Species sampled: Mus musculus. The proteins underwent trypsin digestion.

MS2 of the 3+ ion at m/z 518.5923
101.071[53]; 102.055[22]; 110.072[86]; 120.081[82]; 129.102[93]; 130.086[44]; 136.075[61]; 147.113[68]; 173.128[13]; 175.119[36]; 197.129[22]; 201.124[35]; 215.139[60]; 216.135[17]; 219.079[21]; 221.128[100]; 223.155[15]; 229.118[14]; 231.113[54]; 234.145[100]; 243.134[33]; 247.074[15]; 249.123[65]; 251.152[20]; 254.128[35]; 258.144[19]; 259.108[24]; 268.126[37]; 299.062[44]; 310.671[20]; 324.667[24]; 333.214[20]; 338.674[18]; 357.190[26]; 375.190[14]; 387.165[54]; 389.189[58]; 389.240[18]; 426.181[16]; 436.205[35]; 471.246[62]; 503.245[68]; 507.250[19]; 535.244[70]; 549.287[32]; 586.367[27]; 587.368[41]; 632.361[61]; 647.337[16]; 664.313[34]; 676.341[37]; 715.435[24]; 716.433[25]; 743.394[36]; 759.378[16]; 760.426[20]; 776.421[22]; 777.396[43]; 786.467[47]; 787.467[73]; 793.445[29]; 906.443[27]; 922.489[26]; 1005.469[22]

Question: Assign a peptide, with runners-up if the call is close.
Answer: HLM[Oxidation]HLELDISDSK, 99%

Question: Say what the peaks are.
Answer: 234.145 is y2, 129.102 is y1-H2O, 110.072 is imm. H, 535.244 is b4, 503.245 is b8++, 147.113 is y1, 471.246 is b4-CH4SO, 389.189 is b6++, 130.086 is y1-NH3, 777.396 is y7, 268.126 is b4++, 436.205 is y4, 664.313 is y6, 549.287 is y5, 906.443 is y8, 324.667 is b5++, 102.055 is imm. E, 251.152 is b2, 507.250 is a4, 216.135 is y2-H2O, 223.155 is a2

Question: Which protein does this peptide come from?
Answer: NADPH--cytochrome P450 reductase (Por, P37040), residues 299 to 311.

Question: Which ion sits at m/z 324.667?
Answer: m/z 324.667 is assigned as b5++, that is, the first 5 residues (HLMHL), charge 2+.

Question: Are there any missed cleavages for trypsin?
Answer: Missed cleavages: none.

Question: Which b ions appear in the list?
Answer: b2, b4, b5, b6 and b8.